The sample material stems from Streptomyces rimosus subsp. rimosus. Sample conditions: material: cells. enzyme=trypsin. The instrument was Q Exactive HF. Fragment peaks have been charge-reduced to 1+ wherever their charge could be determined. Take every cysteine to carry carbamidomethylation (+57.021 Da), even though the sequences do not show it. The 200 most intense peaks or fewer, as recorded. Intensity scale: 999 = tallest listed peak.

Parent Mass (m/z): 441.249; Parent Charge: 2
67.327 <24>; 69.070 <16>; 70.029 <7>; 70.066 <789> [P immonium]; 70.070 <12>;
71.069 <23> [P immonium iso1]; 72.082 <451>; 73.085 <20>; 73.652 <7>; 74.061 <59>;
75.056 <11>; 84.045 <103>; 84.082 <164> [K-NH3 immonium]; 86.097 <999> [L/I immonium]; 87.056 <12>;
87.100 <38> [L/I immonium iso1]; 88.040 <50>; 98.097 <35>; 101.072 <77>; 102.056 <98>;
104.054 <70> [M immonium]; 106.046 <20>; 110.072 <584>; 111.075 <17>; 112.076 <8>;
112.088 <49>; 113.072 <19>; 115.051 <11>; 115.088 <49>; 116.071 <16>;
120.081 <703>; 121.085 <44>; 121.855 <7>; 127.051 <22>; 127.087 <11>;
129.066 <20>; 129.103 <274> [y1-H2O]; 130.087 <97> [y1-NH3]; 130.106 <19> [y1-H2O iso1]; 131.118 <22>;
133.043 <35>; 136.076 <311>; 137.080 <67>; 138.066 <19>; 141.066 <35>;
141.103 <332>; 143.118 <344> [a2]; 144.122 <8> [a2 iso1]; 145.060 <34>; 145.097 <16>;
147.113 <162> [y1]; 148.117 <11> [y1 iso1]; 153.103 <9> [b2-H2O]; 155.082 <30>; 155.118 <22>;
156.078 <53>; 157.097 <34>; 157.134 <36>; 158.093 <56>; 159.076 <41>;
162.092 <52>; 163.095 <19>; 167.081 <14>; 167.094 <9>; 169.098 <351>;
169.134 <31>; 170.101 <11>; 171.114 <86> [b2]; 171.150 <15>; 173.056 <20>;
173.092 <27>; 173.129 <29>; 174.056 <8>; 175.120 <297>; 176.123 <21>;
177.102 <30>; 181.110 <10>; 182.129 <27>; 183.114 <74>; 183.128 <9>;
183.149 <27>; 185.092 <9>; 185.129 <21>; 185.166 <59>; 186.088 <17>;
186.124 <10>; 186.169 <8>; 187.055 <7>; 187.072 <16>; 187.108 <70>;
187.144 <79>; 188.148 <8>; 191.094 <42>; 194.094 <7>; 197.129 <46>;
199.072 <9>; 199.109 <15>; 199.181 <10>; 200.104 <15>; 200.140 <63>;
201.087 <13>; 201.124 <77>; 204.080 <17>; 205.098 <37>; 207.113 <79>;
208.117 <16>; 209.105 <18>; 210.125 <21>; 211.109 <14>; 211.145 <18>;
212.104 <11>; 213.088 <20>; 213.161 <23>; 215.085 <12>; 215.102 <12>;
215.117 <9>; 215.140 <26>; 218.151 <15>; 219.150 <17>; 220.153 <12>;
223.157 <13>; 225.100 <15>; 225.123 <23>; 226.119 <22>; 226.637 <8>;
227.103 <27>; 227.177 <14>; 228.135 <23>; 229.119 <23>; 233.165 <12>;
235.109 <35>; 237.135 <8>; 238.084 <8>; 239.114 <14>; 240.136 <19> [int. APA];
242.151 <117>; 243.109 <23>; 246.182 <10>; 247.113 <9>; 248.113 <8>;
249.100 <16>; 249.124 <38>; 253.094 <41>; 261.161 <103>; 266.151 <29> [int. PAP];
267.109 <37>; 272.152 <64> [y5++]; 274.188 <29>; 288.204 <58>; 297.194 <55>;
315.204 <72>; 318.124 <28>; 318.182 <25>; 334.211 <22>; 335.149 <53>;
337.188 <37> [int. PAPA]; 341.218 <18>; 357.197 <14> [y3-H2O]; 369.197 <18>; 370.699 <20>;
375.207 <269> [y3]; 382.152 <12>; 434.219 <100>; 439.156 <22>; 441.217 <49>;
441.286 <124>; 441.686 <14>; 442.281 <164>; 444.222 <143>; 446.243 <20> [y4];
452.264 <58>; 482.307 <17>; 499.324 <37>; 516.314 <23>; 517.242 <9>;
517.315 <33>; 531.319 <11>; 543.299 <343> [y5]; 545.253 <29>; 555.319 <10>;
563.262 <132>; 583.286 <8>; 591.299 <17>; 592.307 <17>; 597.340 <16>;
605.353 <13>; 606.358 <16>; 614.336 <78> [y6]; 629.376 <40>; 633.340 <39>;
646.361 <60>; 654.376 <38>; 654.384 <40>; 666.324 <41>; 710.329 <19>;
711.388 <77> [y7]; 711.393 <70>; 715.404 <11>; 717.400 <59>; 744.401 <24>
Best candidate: GLPAPAPMK
How sure: high
Modified residues: none | Chemical formula: C40H68N10O10S | Backbone bonds with an ion: 6 of 8 | From protein: Small ribosomal subunit protein bS16 (rpsP, A0ABY3YXC1) | Protein's organism: Streptomyces rimosus | Precursor neutral mass: 880.483 Da | Residues the ladder does not order: G1-L2, P7-M8